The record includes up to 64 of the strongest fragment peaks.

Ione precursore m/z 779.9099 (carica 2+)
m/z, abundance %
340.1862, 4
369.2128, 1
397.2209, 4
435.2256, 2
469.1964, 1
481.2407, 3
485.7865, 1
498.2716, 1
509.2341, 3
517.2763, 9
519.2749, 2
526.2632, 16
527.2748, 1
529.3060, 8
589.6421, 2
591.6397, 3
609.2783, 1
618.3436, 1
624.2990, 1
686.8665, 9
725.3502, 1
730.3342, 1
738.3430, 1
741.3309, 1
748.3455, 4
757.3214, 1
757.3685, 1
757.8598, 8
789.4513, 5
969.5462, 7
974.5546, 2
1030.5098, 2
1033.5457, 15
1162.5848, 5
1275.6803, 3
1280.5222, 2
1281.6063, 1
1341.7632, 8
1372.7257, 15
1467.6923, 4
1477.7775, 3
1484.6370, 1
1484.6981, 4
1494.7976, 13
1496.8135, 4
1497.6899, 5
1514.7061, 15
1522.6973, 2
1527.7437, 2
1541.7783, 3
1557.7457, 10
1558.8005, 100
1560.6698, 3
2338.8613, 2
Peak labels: 529.3060 = y5, 789.4513 = y7 +LF, 1033.5457 = y9 +PM[Oxidation], 517.2763 = y9++, 1162.5848 = y10 +E, 1275.6803 = y11 +L, 1372.7257 = y12 +P, 686.8665 = y12++, 397.2209 = b3 +WPL, 526.2632 = b4 +E, 1030.5098 = b8, 969.5462 = y9-CH4SO, 498.2716 = a4, 1558.8005 = p, 340.1862 = int. PLE
Peptide matches:
1. WPLEPM[Oxidation]LFPVASR [near certain, 99%]
Modifications: oxidation on M6
Elemental formula: C74H111N17O18S
Monoisotopic mass: 1557.8014 Da
Matched intensity: 62%
Cleavages seen: 6 of 12
Observed mass: 1557.805 Da

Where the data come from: Species sampled: Bos taurus. The sample: strain: Holstein (donor dams); material: pooled embryos; setting: developed in vivo; time: blastocyst. Protein digestion was performed with trypsin. Mass spectrometer used: timsTOF Pro.